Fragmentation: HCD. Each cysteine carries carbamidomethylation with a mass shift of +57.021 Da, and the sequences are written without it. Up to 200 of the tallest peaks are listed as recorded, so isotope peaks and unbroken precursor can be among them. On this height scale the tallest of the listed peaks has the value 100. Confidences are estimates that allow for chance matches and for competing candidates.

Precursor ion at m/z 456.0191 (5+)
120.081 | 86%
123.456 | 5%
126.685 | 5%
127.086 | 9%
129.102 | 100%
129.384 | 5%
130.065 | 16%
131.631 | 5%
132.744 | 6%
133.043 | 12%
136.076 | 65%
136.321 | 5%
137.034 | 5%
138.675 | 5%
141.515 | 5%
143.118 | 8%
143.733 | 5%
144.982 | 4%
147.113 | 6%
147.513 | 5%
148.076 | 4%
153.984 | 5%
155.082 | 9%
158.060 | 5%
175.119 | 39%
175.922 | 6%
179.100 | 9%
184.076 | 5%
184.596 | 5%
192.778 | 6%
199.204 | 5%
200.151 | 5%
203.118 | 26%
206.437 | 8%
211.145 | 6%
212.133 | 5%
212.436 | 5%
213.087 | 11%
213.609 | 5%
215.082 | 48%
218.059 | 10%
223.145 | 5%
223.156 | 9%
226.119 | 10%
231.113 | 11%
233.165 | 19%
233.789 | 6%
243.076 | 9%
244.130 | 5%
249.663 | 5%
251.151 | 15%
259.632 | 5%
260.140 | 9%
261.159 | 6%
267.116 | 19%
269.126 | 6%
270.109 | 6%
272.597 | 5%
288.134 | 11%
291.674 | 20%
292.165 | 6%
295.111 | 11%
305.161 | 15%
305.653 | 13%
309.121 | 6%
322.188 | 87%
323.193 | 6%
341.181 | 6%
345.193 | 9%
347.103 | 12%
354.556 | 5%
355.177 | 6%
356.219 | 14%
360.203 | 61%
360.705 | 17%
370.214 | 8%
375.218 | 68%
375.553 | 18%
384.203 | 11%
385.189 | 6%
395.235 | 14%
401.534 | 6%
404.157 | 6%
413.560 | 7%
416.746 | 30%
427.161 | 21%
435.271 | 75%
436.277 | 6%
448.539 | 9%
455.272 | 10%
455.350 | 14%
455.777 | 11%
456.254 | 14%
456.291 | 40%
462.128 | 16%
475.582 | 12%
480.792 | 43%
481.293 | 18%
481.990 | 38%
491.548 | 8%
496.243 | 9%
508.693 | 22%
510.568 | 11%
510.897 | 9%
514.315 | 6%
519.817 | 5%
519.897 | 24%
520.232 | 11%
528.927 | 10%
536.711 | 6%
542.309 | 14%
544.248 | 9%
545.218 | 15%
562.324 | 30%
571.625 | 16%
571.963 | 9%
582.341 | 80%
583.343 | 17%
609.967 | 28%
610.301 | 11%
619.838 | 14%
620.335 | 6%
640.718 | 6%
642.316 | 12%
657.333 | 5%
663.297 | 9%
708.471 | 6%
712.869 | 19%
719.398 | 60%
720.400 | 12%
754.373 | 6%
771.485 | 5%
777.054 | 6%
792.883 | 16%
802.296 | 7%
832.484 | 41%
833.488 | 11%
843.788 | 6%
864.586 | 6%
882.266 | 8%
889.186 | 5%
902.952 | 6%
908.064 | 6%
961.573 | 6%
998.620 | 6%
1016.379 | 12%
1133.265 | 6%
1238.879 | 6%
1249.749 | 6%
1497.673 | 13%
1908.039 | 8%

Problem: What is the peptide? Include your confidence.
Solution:
1) M(+15.99)FGPDKCGEDYKLHFIFR: 0.99

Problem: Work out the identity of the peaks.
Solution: y(1) (175.119), y(2) (322.188), y(3) (435.271), y(4) (582.341), y(4)(2+) (291.674), y(5) (719.398), y(5)(2+) (360.203), y(6) (832.484), y(6)(2+) (416.746), y(7)(2+) (480.792), y(8)(2+) (562.324), y(8)(3+) (375.218), y(9)(2+) (619.838), y(9)(3+) (413.560), y(11)(2+) (712.869), y(11)(3+) (475.582), y(12)(2+) (792.883), y(12)(3+) (528.927), y(13)(3+) (571.625), y(14)(3+) (609.967), y(15)(3+) (642.316), b(2) (295.111), b(13)(3+) (519.897), y(2)-17 (305.161), b(2)-64 (231.113), b(3)-64 (288.134), b(4)-64 (385.189), a(2) (267.116), GP-28 internal (127.086), GP internal (155.082), PD internal (213.087), CG internal (218.059), LH-28 internal (223.156), FI-28 internal (233.165), DK internal (244.130), LH internal (251.151), FI internal (261.159), GPD internal (270.109), YK internal (292.165), PDK internal (341.181), CGE internal (347.103), DKC internal (404.157), CGED internal (462.128), YKLH internal (542.309), imm F (120.081), imm C(cam) (133.043), imm Y (136.076), y(2) M+1 (323.193), y(5)(2+) M+1 (360.705), y(8)(3+) M+1 (375.553), y(3) M+1 (436.277), y(7)(2+) M+1 (481.293), b(13)(3+) M+1 (520.232), y(13)(3+) M+1 (571.963), y(4) M+1 (583.343), y(14)(3+) M+1 (610.301), y(9)(2+) M+1 (620.335), y(5) M+1 (720.400), y(6) M+1 (833.488)

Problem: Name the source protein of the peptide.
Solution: Calnexin (CANX, P27824), residues 188 to 205 (not unique: other genes encoding it, 1).

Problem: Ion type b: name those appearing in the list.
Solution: b2 and b13.

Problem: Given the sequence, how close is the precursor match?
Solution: Error +1.6 ppm vs. calculated m/z 456.0184.

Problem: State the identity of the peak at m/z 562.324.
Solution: At m/z 562.324 the ion is y(8)(2+), which denotes the last 8 residues (YKLHFIFR), charge 2+.